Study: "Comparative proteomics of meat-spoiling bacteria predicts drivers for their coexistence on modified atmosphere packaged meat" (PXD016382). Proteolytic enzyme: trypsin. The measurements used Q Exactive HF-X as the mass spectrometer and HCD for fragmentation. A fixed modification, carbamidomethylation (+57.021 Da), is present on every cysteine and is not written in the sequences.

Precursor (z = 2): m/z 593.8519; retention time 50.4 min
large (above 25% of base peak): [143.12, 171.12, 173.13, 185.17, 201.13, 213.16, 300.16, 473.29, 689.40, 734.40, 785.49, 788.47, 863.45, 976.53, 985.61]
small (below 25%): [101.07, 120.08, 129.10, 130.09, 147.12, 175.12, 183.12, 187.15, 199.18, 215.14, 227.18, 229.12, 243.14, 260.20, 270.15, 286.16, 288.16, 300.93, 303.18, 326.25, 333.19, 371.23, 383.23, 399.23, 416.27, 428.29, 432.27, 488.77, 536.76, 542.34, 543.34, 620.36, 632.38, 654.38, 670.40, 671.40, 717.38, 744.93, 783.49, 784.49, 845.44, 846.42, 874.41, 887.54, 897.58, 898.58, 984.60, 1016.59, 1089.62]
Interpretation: GIEVVGSLVGTR
Estimated confidence: confident
Close rivals: none in contention
Modifications: none
Elemental formula: C51H91N15O17
Precursor error: +14.7 ppm
Share of listed intensity explained: 22%
Bond coverage: 8 of 11
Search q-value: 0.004
Precursor neutral mass: 1185.689 Da
Residues whose order the peaks leave open: G1-I2, S7-L8, G10-T11
Annotation: [(143.12, "a2+"), (171.12, "b2+"), (175.12, "y1+"), (300.16, "b3+"), (333.19, "y3+"), (371.23, "a4+"), (399.23, "b4+"), (432.27, "y4+"), (632.38, "y6+"), (671.40, "y7-H2O+"), (689.40, "y7+"), (788.47, "y8+"), (887.54, "y9+"), (1016.59, "y10+")]